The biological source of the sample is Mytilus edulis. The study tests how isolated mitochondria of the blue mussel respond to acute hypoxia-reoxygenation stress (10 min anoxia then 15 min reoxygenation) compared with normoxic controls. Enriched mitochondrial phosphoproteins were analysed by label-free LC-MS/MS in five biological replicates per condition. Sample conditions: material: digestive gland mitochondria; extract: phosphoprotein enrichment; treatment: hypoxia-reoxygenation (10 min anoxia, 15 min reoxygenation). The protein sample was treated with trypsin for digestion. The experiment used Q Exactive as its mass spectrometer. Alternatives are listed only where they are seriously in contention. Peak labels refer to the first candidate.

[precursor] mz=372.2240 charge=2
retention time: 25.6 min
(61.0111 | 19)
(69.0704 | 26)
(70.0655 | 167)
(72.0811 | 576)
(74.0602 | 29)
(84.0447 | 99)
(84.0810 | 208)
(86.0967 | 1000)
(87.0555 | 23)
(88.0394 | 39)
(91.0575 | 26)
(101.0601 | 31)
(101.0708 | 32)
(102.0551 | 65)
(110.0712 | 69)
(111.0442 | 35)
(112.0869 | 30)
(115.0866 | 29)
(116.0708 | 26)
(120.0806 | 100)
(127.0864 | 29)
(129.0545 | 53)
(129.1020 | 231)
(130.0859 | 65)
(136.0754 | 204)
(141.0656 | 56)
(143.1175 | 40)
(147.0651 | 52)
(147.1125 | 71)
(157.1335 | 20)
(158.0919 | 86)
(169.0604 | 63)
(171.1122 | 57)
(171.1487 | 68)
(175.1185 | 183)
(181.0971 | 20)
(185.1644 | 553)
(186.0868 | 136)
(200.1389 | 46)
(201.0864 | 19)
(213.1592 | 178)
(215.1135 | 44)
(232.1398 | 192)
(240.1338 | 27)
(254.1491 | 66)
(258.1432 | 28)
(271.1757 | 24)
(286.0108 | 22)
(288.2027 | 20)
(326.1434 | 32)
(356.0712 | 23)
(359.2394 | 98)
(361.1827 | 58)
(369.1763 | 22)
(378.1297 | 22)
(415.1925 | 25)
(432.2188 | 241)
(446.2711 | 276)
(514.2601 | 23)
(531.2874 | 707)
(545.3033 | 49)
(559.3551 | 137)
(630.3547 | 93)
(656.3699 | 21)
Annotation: 175.1185 (y1 +R) | 232.1398 (y2 +G) | 361.1827 (y3 +E) | 432.2188 (y4 +A) | 531.2874 (y5 +V) | 630.3547 (y6 +V) | 213.1592 (b2 +LV) | 158.0919 (y1-NH3) | 215.1135 (y2-NH3) | 415.1925 (y4-NH3) | 514.2601 (y5-NH3) | 185.1644 (a2) | 143.1175 (int VA-CO) | 171.1122 (int VA) | 201.0864 (int AE) | 72.0811 (imm V) | 84.0447 (imm E-H2O) | 86.0967 (imm L/I) | 102.0551 (imm E) | 112.0869 (imm R-NH3)
Potential peptides: {"LVVAEGR": 0.99}
Modified residues: none
Formula: C32H58N10O10
Share of listed intensity explained: 60%
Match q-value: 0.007
Source protein: Vinculin (MEDL_36897, A0A8S3SQS6)
Protein positions: 150-156
Measured neutral mass: 742.433 Da
Residues the ladder does not order: none